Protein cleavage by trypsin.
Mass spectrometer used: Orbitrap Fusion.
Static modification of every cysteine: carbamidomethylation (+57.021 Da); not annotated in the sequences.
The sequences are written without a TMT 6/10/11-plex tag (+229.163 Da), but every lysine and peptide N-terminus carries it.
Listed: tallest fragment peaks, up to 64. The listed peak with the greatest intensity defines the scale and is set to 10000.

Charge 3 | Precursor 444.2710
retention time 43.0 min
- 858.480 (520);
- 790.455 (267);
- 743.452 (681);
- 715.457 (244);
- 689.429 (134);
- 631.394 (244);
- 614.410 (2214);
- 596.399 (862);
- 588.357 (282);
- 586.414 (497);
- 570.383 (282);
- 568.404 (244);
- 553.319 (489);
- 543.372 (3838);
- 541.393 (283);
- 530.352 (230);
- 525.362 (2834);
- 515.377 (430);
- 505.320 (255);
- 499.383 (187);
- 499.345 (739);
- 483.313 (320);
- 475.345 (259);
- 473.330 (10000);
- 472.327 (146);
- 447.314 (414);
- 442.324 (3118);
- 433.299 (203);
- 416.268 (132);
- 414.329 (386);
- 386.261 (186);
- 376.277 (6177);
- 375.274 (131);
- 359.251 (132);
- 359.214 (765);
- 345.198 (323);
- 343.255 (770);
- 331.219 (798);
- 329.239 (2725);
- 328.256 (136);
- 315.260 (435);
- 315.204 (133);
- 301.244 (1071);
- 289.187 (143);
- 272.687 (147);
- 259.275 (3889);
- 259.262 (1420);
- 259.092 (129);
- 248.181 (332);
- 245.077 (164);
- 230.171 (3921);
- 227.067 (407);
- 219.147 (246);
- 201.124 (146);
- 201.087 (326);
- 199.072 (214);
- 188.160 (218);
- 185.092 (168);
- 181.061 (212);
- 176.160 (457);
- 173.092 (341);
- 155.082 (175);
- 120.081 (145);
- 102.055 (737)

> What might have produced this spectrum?
VLTAEDPK (0.99)

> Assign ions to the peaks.
102.055 → E immonium
155.082 → int TA-H2O
173.092 → int TA
201.087 → int AE
227.067 → int ED-H2O
230.171 → tag ion
245.077 → int ED
301.244 → a1
329.239 → b1
359.251 → y1-NH3
376.277 → y1
414.329 → a2
442.324 → b2
473.330 → y2
515.377 → a3
525.362 → b3-H2O
543.372 → b3
586.414 → a4
588.357 → y3
596.399 → b4-H2O
614.410 → b4
715.457 → a5
743.452 → b5
858.480 → b6

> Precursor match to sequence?
The calculated m/z equals 444.2709; accordingly, the error equals +0.2 ppm.

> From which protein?
Electron transfer flavoprotein subunit alpha (etfA, P94551), residues 60 to 67.

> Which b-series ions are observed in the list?
b1, b2, b3, b4, b5 and b6.